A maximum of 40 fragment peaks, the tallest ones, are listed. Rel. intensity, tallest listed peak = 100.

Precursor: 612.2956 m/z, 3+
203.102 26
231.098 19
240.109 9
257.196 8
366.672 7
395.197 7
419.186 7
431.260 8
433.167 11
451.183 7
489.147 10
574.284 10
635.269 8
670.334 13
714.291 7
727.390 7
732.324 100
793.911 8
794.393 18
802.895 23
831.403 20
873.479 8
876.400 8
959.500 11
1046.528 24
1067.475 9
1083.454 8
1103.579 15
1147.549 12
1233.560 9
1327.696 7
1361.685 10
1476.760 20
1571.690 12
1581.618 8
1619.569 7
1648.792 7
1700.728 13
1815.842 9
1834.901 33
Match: TEQDTITSKVPTDRED
Match probability: 0.99
Also possible: -
Monoisotopic mass: 1833.8592 Da; Precursor mass error: +3.1 ppm; Bonds covered: 10 of 15; From protein: Semaphorin-4D (SEMA4D, Q92854); Location: 817-832; Species: Homo sapiens; Neutral mass: 1833.865 Da; Order taken from the database: T1-E2, T5-I6, T12-D13, R14-D16
Peak labels: {"203.102": "a2+", "231.098": "b2+", "366.672": "y6++", "419.186": "y3+", "574.284": "y10++", "635.269": "y5+", "670.334": "b6-H2O+", "714.291": "y6-H2O+", "732.324": "y6+", "793.911": "y14-H2O++", "794.393": "y14-NH3++", "802.895": "y14++", "831.403": "y7+", "876.400": "b8+", "959.500": "y8+", "1046.528": "y9+", "1103.579": "b10+", "1147.549": "y10+", "1361.685": "y12+", "1476.760": "y13+", "1834.901": "precursor+"}

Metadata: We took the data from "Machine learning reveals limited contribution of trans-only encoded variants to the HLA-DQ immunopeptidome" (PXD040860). Organism: Homo sapiens. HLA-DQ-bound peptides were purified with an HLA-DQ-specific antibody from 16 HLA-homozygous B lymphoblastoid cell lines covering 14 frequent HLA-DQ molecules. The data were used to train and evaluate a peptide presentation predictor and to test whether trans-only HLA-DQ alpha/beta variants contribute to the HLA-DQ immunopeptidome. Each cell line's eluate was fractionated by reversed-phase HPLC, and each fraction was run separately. Conditions of this sample: run type: fraction series; strain: IHW09093; material: HLA-homozygous B lymphoblastoid cells; medium: RPMI with 15% fetal bovine serum and sodium pyruvate; extract: HLA-DQ-bound peptides (SPVL3 antibody affinity eluate); fraction: RP-HPLC fraction 17. No protease digestion was performed before the peptides were measured. The instrument in this experiment was TripleTOF 5600.